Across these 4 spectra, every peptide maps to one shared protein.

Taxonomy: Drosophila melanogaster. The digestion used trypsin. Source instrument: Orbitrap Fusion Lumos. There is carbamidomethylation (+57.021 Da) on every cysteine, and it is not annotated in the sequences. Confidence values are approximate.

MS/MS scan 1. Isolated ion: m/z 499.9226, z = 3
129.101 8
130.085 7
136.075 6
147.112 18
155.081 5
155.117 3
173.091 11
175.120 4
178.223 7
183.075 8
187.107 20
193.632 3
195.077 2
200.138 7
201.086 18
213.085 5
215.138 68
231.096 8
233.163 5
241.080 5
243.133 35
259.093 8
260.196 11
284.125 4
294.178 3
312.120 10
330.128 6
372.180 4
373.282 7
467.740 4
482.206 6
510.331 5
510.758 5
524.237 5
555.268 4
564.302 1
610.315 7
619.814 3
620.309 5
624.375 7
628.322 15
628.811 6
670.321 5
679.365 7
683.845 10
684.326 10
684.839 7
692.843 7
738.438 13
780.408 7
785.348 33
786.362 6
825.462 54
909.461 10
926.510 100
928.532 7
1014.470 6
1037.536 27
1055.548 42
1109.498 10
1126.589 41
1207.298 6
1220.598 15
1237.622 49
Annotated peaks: y1-NH3 130.085 | y1 147.112 | internal EA-CO 173.091 | internal EA-H2O 183.075 | internal EA 201.086 | a2 215.138 | internal ET 231.096 | internal EE-H2O 241.080 | b2 243.133 | internal EE 259.093 | y2 260.196 | internal EEA-H2O 312.120 | internal EEA 330.128 | b3 372.180 | y3 373.282 | y4 510.331 | y11-NH3++ 619.814 | y5 624.375 | y11++ 628.322 | y12-H2O++ 683.845 | y12-NH3++ 684.326 | y12++ 692.843 | y6 738.438 | y7 825.462 | y8-NH3 909.461 | y8 926.510 | y9-H2O 1037.536 | y9 1055.548 | y10 1126.589 | y11-H2O 1237.622
Top candidate: LEEAETSNNHLLK
Estimated confidence: very strong, 99%

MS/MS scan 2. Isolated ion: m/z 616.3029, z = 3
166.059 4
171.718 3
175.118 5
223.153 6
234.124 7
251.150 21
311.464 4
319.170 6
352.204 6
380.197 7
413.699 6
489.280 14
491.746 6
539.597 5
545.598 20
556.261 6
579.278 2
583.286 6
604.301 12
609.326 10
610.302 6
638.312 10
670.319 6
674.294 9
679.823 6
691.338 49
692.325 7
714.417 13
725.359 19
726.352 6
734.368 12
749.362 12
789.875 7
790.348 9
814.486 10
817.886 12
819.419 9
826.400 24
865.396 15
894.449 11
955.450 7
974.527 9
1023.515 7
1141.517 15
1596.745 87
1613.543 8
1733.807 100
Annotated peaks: y1 175.118 | a2 223.153 | b2 251.150 | y3 319.170 | a3 352.204 | b3 380.197 | y5 489.280 | y9++ 491.746 | y6 604.301 | precursor-H2O+++ 610.302 | y12++ 670.319 | b11++ 679.823 | y7 691.338 | y13-H2O++ 725.359 | y13++ 734.368 | y14-H2O++ 789.875 | y8 819.419 | b7 865.396 | y14 1596.745 | y15 1733.807
Top candidate: LHEQLDEYKSDGISGR
Estimated confidence: very strong, 99%

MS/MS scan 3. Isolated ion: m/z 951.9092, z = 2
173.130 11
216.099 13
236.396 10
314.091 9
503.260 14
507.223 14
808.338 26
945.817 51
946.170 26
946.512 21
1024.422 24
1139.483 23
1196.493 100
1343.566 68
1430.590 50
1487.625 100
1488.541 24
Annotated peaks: a2 173.130 | internal SQ 216.099 | y4 503.260 | y14++ 808.338 | y8 1024.422 | y9 1139.483 | y10 1196.493 | y11 1343.566 | y12 1430.590 | y13 1487.625
Top candidate: SLSQGSFGDENDYEAQR
Estimated confidence: very strong, 99%

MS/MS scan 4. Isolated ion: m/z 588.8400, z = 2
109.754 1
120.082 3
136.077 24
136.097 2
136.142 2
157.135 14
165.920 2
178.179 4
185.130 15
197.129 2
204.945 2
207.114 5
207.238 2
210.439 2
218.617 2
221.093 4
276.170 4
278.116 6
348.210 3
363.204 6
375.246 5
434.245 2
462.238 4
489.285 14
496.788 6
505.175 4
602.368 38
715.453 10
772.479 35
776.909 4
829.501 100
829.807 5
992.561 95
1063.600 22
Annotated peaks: Y immonium 136.077 | a2 157.135 | b2 185.130 | internal YG 221.093 | y2 276.170 | internal YGG 278.116 | y3 375.246 | a5 434.245 | b5 462.238 | y4 489.285 | y9++ 496.788 | y5 602.368 | y6 715.453 | y7 772.479 | y8 829.501 | y9 992.561 | y10 1063.600
Top candidate: LAYGGLLNVTR
Estimated confidence: very strong, 99%

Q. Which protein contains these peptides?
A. LD07988p (Dmel\CG8578, Q9VXN3).

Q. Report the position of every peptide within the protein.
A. LAYGGLLNVTR (87-97), LHEQLDEYKSDGISGR (266-281), SLSQGSFGDENDYEAQR (283-299), LEEAETSNNHLLK (368-380).

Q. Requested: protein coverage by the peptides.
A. 57 out of 396 residues (14%).